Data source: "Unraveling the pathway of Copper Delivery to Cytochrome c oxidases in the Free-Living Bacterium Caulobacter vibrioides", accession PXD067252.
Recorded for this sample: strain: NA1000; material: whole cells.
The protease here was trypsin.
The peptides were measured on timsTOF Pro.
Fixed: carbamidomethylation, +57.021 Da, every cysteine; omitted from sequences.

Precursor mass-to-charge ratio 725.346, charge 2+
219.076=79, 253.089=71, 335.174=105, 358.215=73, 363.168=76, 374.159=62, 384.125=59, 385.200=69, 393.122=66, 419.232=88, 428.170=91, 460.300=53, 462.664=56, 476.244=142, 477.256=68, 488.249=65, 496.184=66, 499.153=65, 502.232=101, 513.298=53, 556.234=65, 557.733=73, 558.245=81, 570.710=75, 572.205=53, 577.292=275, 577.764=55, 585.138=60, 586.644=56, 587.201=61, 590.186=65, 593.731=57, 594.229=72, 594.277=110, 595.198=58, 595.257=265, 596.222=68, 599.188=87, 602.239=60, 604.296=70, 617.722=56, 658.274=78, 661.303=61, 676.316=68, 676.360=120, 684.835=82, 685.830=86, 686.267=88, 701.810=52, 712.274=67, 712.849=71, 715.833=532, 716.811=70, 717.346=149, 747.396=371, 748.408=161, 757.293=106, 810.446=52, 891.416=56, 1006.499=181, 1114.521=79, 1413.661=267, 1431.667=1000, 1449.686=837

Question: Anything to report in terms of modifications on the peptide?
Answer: Yes, the peptide bears oxidation on M4.

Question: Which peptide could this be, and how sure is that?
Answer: QPAM(+15.99)CVAVTGTNGK
Conf.: very high
Close rivals: none

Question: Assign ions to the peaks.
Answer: 476.24 = y5, 577.29 = y6, 587.20 = b5-17, 676.36 = y7, 686.27 = b6-17, 747.40 = y8, 757.29 = b7-17, 1006.50 = y10, 1449.69 = precursor

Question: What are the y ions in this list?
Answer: y5, y6, y7, y8 and y10.

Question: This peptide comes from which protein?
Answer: UDP-N-acetylmuramoyl-L-alanyl-D-glutamate--2,6-diaminopimelate ligase (murE, Q9A595), residues 95 to 108.